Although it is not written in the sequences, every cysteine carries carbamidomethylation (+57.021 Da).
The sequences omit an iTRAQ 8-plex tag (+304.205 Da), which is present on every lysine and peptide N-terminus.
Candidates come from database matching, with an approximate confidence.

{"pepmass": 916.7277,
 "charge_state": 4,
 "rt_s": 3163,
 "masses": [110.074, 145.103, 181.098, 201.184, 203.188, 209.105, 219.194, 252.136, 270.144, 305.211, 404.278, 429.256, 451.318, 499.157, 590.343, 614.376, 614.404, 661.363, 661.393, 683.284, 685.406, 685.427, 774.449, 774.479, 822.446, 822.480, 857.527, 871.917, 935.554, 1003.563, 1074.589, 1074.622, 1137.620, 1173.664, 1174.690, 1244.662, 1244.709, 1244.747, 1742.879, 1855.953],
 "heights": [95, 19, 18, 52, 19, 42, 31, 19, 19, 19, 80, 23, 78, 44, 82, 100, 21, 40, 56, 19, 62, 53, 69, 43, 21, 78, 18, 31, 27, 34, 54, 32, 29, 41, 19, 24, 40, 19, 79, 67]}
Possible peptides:
- VADALTQAVAHMDDLPTAMSALSDLHAYK | very strong, 99%
Modifications: only the fixed ones; Bonds covered: 17 of 28; Measured neutral mass: 3662.882 Da; Order not shown by the fragments: A2-D3, T6-Q7, H11-D14, P16-S20, A21-L22, S23-D24
Fragment matches: 614.38: y2; 110.07: imm. H; 590.34: b3; 404.28: b1; 1742.88: b14; 822.48: y4; 451.32: y1; 1855.95: b15; 661.39: b4; 685.43: y3; 499.16: internal HMDD; 774.48: b5; 1173.66: b9; 661.36: y9++; 1244.71: b10; 1003.56: b7; 1074.62: b8; 1137.62: y7; 935.55: y5; 270.14: internal PTA; 252.14: internal PTA-H2O; 305.21: whole tag

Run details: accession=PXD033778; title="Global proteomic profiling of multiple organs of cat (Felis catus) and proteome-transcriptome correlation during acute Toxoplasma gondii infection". Sample from Felis catus. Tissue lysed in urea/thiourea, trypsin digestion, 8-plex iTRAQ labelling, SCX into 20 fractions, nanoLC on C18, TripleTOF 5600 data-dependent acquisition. Conditions of this sample: time: 7 days post-infection. Digestion enzyme: trypsin. MS used: TripleTOF 5600.